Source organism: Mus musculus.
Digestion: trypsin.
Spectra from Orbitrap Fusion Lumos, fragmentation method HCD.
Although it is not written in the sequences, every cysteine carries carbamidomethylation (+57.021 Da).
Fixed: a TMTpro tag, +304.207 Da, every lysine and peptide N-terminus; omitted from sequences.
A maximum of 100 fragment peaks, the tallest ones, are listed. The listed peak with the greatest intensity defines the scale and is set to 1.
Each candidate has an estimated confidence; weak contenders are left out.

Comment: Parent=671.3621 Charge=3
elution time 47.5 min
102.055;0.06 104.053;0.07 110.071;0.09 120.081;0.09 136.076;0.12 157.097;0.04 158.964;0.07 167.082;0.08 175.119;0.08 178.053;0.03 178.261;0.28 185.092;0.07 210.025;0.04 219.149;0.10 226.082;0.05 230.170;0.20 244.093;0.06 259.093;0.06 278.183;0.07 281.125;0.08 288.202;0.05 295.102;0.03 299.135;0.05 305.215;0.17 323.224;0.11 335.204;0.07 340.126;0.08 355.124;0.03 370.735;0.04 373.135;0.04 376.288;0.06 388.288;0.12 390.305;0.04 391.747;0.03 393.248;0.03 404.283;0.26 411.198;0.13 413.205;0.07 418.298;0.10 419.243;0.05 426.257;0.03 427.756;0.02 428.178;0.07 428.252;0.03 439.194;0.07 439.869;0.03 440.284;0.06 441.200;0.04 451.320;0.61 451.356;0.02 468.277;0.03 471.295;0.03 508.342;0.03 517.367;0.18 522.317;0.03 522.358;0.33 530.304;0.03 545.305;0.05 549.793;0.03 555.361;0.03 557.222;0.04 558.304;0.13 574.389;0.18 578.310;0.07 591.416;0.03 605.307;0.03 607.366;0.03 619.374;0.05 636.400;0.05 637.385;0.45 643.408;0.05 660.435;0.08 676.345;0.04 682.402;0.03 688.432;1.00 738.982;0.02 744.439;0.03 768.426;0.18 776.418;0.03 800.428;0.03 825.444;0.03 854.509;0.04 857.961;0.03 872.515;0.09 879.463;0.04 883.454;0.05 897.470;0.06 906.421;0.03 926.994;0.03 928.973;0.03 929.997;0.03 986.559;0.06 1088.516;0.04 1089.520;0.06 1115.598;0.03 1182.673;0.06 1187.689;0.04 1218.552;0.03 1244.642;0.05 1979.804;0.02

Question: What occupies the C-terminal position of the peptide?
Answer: It is lysine (K).

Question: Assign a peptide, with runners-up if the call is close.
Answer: VLGNPSNEEMN(deam)AK
Confidence in the match: 0.90

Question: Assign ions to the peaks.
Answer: immonium E = 102.06, immonium M = 104.05, int. PS-CO = 157.10, int. PS-H2O = 167.08, int. PS = 185.09, int. NE-H2O = 226.08, int. NE = 244.09, int. EE = 259.09, int. NPS-H2O = 281.13, int. NPS = 299.14, intact tag = 305.22, int. NEE-H2O = 355.12, int. NEE = 373.14, a1 = 376.29, b1 = 404.28, int. PSNE = 428.18, y1 = 451.32, b2 = 517.37, y2 = 522.36, int. PSNEE = 557.22, b3 = 574.39, y3-H2O = 619.37, y3 = 637.39, a4 = 660.44, b4 = 688.43, y4 = 768.43, b6-H2O = 854.51, b6 = 872.52, y5-H2O = 879.46, y5 = 897.47, b7 = 986.56, b8 = 1115.60, b9 = 1244.64

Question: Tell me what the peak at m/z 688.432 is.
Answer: The ion observed at m/z 688.432 is b4. It represents the first 4 residues (VLGN), charge 1+.